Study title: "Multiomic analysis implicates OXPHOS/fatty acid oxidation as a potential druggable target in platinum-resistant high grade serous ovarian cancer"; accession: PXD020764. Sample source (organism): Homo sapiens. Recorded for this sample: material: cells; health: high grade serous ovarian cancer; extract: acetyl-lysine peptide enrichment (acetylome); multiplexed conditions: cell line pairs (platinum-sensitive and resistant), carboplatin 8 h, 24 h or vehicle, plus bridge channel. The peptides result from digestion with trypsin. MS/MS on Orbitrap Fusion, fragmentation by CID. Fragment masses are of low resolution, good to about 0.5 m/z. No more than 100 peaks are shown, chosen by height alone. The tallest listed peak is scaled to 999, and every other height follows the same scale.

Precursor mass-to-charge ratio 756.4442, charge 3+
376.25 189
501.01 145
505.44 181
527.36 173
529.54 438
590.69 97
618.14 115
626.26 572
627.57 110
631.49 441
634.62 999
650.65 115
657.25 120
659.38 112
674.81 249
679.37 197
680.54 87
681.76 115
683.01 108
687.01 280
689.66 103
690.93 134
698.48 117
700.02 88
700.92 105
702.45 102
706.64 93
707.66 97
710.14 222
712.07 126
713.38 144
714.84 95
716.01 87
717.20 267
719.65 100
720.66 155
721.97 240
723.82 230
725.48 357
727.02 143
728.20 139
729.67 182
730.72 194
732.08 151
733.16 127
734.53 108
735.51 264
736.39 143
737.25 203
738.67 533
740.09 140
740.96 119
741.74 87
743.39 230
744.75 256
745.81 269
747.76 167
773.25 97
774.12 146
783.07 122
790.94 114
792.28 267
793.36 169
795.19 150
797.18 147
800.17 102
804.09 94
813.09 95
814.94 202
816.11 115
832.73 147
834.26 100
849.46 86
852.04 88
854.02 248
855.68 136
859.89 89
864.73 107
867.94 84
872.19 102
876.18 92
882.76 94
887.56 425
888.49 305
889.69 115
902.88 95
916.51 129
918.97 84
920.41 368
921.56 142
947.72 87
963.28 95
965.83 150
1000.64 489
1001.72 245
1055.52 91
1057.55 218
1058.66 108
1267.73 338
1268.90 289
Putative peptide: (+229.16)-LALVFNIPLHQINQVYR
Chance of being right: 99%
Alternative assignments: -
Formula: C104[13C]4H172N27[15N]O25; Mass error: -2.0 ppm; Backbone bonds with an ion: 11 of 16; Organism: Homo sapiens; Precursor neutral mass: 2266.311 Da; Order not fixed by the main ion series: A2-L3, F5-N6, P8-L9, Q14-V15, Y16-R17
Identified fragments: 527.36 (b3); 529.54 (y8 2+); 626.26 (b4); 634.62 (y10 2+); 679.37 (y5); 680.54 (y5 M+1); 690.93 (y11 2+); 738.67 (b11 2+); 792.28 (y6); 793.36 (y6 M+1); 795.19 (b12 2+); 852.04 (b13 2+); 887.56 (b6); 888.49 (b6 M+1); 920.41 (y7); 921.56 (y7 M+1); 963.28 (y16 2+); 965.83 (b15 2+); 1000.64 (b7); 1001.72 (b7 M+1); 1057.55 (y8); 1058.66 (y8 M+1); 1267.73 (y10); 1268.90 (y10 M+1)